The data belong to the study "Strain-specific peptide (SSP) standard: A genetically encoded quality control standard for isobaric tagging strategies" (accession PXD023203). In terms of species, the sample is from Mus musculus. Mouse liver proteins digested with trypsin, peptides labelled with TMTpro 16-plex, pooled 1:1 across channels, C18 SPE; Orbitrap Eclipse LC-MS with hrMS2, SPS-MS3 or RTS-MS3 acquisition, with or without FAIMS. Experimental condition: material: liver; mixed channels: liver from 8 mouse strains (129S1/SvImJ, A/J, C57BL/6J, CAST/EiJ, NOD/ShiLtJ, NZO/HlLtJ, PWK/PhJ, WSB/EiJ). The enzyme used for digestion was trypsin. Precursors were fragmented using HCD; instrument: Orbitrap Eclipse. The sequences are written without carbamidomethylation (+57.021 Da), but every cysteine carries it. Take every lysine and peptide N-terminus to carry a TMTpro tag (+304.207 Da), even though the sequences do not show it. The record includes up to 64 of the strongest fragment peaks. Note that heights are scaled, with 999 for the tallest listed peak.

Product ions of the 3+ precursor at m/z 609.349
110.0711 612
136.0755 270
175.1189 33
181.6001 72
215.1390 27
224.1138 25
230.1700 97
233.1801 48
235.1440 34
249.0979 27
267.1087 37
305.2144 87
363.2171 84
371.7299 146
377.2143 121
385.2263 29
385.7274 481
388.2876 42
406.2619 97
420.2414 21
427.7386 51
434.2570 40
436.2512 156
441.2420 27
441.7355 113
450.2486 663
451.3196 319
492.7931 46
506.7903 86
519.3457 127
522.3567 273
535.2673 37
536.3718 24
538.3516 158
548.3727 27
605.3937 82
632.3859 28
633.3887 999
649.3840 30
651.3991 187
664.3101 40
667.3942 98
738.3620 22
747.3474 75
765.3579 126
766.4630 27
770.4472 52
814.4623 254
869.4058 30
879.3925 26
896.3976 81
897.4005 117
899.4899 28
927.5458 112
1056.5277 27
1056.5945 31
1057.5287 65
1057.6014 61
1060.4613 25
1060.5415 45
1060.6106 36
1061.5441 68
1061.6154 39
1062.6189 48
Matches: {"TLNHEIYEAK": "99%"}
Monoisotopic mass: 1825.0231 Da; Bonds covered: 9 of 9; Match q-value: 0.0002; Species: Mus musculus; Measured neutral mass: 1825.025 Da; Order not shown by the fragments: none
Assigned peaks: Imm-H at 110.0711, Imm-Y at 136.0755, int HE-H2O at 249.0979, int HE at 267.1087, intact tag at 305.2144, b4-NH3^2 at 377.2143, b4^2 at 385.7274, b1 at 406.2619, b5-H2O^2 at 441.2420, b5-NH3^2 at 441.7355, b5^2 at 450.2486, y1 at 451.3196, b6^2 at 506.7903, b2 at 519.3457, y2 at 522.3567, a3 at 605.3937, b3 at 633.3887, y3 at 651.3991, b4 at 770.4472, y4 at 814.4623, b5 at 899.4899, y5 at 927.5458, y6 at 1056.5945